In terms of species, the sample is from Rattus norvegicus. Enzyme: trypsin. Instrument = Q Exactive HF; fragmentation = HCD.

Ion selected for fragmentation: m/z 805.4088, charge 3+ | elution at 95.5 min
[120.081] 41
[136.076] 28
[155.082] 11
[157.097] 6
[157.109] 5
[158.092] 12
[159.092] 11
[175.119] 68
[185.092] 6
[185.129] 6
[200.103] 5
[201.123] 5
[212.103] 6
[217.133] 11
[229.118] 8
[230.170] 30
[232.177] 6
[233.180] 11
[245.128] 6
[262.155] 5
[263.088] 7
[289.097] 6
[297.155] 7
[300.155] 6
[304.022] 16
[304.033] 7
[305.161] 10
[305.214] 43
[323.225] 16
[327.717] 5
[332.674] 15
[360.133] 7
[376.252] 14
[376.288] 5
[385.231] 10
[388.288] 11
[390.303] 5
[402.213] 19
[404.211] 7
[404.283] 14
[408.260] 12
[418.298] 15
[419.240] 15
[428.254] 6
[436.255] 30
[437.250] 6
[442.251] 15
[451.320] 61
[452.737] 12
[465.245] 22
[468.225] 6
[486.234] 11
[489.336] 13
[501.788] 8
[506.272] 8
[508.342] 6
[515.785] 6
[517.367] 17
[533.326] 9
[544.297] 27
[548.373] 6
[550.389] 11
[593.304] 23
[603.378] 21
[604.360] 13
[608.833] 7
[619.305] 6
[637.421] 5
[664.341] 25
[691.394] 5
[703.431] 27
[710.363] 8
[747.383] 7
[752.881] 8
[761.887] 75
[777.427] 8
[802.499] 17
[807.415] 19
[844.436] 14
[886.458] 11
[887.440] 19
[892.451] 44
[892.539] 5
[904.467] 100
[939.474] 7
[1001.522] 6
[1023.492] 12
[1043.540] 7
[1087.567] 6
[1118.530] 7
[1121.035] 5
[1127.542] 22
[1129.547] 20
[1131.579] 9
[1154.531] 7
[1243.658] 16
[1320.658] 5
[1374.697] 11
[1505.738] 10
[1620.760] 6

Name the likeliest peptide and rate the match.
(tmtpro)-C(cam)QALDMMISRPPGFSPFR (prob. 0.99)

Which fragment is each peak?
immonium F at 120.081, internal PG at 155.082, internal SP-CO at 157.097, y1-H2O at 157.109, y1-NH3 at 158.092, y1 at 175.119, internal SP at 185.092, internal AL at 185.129, internal QA at 200.103, internal IS at 201.123, internal LD at 229.118, y4-NH3(2+) at 245.128, internal MM at 263.088, internal ALD at 300.155, y2-NH3 at 305.161, whole tag at 305.214, y3-NH3 at 402.213, y7(2+) at 404.211, y3 at 419.240, a1 at 437.250, y8(2+) at 452.737, b1 at 465.245, internal PPGFS at 486.234, y4 at 506.272, b2 at 593.304, b3 at 664.341, y6 at 710.363, y13-H2O(2+) at 752.881, y13(2+) at 761.887, b4 at 777.427, y7 at 807.415, y8-H2O at 886.458, y8-NH3 at 887.440, b5 at 892.451, y8 at 904.467, b6 at 1023.492, y9-NH3 at 1043.540, b7 at 1154.531, y11-NH3 at 1243.658, y12-NH3 at 1374.697, y13-NH3 at 1505.738, y14-NH3 at 1620.760

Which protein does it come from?
T-kininogen 1 (Map1, P01048), residues 369 to 386 (other genes whose proteins hold it: 3).

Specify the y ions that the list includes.
y1, y3, y4, y6, y7, y8 and y13.

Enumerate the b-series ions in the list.
b1, b2, b3, b4, b5, b6 and b7.

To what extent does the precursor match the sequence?
Error in ppm: +0.7 (calculated m/z 805.4083).